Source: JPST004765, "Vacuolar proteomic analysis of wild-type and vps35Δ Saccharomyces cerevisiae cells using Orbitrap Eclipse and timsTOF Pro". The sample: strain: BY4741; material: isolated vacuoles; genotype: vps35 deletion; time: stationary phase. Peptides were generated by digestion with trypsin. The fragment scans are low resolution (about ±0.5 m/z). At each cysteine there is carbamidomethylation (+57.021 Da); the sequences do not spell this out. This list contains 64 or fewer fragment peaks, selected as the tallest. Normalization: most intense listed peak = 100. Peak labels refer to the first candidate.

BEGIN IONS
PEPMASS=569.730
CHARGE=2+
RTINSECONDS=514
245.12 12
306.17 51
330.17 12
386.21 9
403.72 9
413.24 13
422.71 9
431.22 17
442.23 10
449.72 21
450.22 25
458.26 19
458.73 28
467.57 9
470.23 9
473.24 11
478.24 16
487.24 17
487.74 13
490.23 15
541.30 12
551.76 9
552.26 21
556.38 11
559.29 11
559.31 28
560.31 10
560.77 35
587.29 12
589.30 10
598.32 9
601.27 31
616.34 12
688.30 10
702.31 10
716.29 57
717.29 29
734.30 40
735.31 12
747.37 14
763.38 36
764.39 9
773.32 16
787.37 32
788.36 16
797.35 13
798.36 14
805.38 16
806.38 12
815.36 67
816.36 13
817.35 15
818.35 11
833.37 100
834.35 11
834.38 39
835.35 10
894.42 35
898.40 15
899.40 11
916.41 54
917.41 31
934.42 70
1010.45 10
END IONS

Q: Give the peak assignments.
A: {"y(3)": 306.17, "y(7)": 763.38, "y(8)": 894.42, "b(2)": 245.12, "b(6)": 734.30, "b(7)": 833.37, "b(8)": 934.42, "b(4)-NH3": 487.24, "b(5)-H2O": 601.27, "b(6)-H2O": 716.29, "b(7)-H2O": 815.36, "b(8)-H2O": 916.41, "a(7)": 805.38, "parent-H2O(2+)": 560.77, "b(6) isotope": 735.31, "y(7) isotope": 764.39, "b(7) isotope": 834.35, "b(8)-H2O isotope": 917.41}

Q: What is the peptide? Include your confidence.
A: EDMKDDVTGE (secure, 99%)